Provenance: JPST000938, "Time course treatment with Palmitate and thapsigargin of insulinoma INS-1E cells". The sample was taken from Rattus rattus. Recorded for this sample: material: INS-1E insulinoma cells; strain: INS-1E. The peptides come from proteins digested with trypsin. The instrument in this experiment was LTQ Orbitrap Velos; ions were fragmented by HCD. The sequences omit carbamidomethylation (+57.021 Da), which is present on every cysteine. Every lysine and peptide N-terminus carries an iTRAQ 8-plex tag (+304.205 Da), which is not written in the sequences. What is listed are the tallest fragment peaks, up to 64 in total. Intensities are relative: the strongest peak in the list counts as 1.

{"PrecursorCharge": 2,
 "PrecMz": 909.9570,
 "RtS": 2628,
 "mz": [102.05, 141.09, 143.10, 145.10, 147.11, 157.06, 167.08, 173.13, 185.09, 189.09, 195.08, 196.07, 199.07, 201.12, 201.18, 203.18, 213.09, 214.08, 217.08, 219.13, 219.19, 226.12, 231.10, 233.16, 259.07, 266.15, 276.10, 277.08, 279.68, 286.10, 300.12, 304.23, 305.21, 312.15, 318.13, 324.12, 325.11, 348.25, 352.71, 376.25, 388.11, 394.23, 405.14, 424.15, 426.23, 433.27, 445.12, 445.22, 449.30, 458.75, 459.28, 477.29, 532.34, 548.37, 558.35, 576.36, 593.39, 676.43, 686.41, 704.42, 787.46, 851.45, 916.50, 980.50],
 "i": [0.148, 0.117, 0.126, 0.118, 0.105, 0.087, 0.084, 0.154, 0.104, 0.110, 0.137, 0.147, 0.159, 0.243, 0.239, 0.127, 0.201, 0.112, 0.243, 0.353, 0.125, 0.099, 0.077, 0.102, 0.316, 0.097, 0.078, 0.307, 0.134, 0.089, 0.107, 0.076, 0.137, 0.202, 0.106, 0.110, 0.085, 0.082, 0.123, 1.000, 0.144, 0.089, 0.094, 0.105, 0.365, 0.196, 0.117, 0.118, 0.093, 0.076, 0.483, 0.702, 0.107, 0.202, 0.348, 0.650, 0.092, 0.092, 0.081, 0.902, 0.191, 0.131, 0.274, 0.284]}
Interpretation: ATVQM[Oxidation]EFLGSSETV
Assignment confidence: 0.99
Modified residues: oxidation on M5 | Intensity explained: 66% | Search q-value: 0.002 | Neutral mass: 1817.899 Da | Order not fixed by the main ion series: F7-E12, T13-V14
Peak assignments: 376.25 [b1] | 704.42 [b4] | 477.29 [b2] | 576.36 [b3] | 459.28 [b2-H2O] | 219.13 [y2] | 558.35 [b3-H2O] | 259.07 [internal-M[Oxidation]E-H2O] | 277.08 [internal-M[Oxidation]E] | 980.50 [b6] | 916.50 [b6-CH4SO] | 201.12 [y2-H2O] | 217.08 [internal-SE] | 548.37 [a3] | 213.09 [internal-ET-H2O] | 787.46 [b5-CH4SO] | 199.07 [internal-SE-H2O] | 102.05 [immonium E] | 305.21 [tag ion] | 851.45 [b5] | 189.09 [internal-SE-CO] | 300.12 [internal-SET-H2O] | 318.13 [internal-SET] | 424.15 [internal-M[Oxidation]EF] | 405.14 [internal-QM[Oxidation]E] | 449.30 [a2] | 676.43 [a4] | 348.25 [a1] | 686.41 [b4-H2O] | 276.10 [internal-QM[Oxidation]] | 231.10 [internal-ET]